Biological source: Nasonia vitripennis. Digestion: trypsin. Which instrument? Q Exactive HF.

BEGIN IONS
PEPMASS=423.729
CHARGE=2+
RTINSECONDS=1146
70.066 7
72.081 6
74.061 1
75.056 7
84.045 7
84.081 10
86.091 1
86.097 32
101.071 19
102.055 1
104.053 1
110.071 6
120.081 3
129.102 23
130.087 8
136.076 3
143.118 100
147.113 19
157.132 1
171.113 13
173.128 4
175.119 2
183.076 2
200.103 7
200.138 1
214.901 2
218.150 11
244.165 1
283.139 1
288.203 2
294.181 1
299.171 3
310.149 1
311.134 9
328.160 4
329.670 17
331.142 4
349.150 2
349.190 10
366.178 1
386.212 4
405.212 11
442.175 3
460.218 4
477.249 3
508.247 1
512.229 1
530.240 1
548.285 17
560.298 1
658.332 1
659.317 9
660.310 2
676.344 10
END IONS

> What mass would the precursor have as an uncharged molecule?
The neutral mass is 845.443 Da, from (m/z − 1.00728) × 2.

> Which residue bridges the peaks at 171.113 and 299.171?
The peaks are 128.058 apart, matching glutamine (Q) with residue mass 128.059.

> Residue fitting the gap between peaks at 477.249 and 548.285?
The two peaks differ by 71.036; this matches alanine (A), residue mass 71.037.

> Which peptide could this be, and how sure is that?
GIQAQMAK
Confidence: very strong, 99%
Could also be: none

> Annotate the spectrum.
| m/z | ion |
|---|---|
| 143.118 | a2 |
| 86.097 | immonium L/I |
| 129.102 | y1-H2O |
| 101.071 | immonium Q |
| 147.113 | y1 |
| 548.285 | y5 |
| 171.113 | b2 |
| 218.150 | y2 |
| 349.190 | y3 |
| 676.344 | y6 |
| 84.081 | immonium K-NH3 |
| 659.317 | y6-NH3 |
| 130.087 | y1-NH3 |
| 84.045 | immonium Q-NH3 |
| 200.103 | QA internal |
| 328.160 | QAQ internal |
| 460.218 | y4-NH3 |
| 331.142 | AQM internal |
| 299.171 | b3 |
| 477.249 | y4 |
| 200.138 | y2-H2O |
| 104.053 | immonium M |

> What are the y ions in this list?
y1, y2, y3, y4, y5 and y6.

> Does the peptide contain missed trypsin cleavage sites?
None.